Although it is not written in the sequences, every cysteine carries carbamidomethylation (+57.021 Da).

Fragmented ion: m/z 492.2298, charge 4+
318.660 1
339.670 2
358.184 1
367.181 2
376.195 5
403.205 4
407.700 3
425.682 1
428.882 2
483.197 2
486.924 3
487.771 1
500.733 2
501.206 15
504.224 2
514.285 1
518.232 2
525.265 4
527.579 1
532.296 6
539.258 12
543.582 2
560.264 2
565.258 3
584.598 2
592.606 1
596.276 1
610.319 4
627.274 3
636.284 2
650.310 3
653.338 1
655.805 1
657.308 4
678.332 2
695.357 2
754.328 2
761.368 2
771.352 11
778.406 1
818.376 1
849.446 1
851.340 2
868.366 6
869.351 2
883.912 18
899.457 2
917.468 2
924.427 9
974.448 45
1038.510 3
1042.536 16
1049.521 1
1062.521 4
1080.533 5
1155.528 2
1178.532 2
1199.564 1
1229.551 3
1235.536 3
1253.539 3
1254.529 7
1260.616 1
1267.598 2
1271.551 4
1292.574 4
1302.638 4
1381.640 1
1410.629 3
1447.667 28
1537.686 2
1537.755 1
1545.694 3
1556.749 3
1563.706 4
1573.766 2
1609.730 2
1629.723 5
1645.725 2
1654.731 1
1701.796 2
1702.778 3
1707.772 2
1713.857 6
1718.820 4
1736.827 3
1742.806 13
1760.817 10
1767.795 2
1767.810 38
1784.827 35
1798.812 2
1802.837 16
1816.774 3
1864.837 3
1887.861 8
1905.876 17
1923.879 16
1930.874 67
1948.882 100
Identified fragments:
- y5, 539.26
- y6, 695.36
- y9, 924.43
- y10, 1080.53
- y15+++, 527.58
- y16, 1736.83
- b5, 501.21
- b6, 657.31
- b8, 771.35
- b13, 1271.55
- b13++, 636.28
- b17+++, 543.58
- b18, 1784.83
- y6-NH3, 678.33
- y6-NH3++, 339.67
- y10-H2O, 1062.52
- y11-NH3, 1178.53
- y13-NH3, 1292.57
- y15-NH3, 1563.71
- y16-H2O, 1718.82
- b5-H2O, 483.20
- b8-NH3, 754.33
- b9-H2O, 868.37
- b9-NH3, 869.35
- b13-H2O, 1253.54
- b13-NH3, 1254.53
- b13-H2O++, 627.27
- b14-NH3, 1410.63
- b18-NH3, 1767.80
- b18-H2O++, 883.91
- internal RGGS, 358.18
Sequence: GGDRDRGGDRGGDRGGSRY (prob. 0.99)
Mods: none
Precursor mass error: -0.4 ppm
Share of listed intensity explained: 26%
Cleavages seen: 11 of 18
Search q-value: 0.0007
Protein match: U1 small nuclear ribonucleoprotein 70 kDa (rnp-7, Q09584)
Location: 285-303
Taxon: Caenorhabditis elegans
Residues whose order the peaks leave open: G1-D3, G11-D13, G15-S17

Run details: In terms of species, the sample is from Caenorhabditis elegans. Recorded for this sample: strain: syp-4::ha(ie29); gfp::cosa-1(meIs8); genotype: HA-tagged SYP-4, GFP-tagged COSA-1; material: meiotic nuclei from germline; time: young adult (48 hours after L1); medium: peptone-enriched nematode growth medium with E. coli OP50; treatment: bait: anti-HA antibody (SYP-4::HA); extract: anti-HA immunoprecipitation, in-gel digestion. The peptides come from proteins digested with chymotrypsin.